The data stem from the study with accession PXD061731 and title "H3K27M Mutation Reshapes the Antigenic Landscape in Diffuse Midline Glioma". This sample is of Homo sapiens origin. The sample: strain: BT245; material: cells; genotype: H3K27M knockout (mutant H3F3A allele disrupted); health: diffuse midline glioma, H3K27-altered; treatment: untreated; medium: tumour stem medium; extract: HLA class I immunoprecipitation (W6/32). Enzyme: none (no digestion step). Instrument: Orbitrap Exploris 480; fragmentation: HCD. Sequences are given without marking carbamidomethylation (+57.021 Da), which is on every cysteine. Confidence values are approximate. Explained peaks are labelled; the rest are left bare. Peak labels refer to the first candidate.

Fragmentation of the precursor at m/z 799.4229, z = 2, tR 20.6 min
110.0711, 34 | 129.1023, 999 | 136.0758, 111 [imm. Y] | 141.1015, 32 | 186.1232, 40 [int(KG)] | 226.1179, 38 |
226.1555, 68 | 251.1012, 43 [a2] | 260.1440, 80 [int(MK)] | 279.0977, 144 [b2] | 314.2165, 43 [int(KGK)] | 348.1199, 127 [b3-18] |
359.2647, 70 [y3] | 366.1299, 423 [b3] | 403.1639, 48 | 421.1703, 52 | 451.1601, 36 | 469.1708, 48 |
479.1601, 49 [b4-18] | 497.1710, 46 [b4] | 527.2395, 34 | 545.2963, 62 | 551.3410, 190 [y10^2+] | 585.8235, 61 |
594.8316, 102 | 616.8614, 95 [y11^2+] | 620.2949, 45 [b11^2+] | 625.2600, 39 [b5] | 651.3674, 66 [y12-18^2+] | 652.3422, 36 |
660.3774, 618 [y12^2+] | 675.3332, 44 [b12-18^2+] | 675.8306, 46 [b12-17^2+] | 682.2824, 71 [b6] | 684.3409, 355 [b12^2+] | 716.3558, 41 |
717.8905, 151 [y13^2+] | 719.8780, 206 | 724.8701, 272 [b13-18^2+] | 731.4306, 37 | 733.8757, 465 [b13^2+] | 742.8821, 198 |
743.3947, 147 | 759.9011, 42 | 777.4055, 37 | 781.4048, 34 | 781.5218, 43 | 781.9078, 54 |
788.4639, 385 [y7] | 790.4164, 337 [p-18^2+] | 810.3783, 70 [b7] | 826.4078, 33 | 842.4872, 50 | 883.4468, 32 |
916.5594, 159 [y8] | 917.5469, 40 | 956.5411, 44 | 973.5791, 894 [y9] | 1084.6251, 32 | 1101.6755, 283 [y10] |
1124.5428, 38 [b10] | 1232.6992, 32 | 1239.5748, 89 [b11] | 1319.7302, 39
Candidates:
1. YDSMKGKGTRDKVL (almost certain, 99%)
Modified residues: none; Molecular formula: C68H116N20O22S; Precursor mass error: +1.2 ppm; Explained intensity: 68%; Neutral mass: 1596.831 Da; Residues whose order the peaks leave open: G8-R10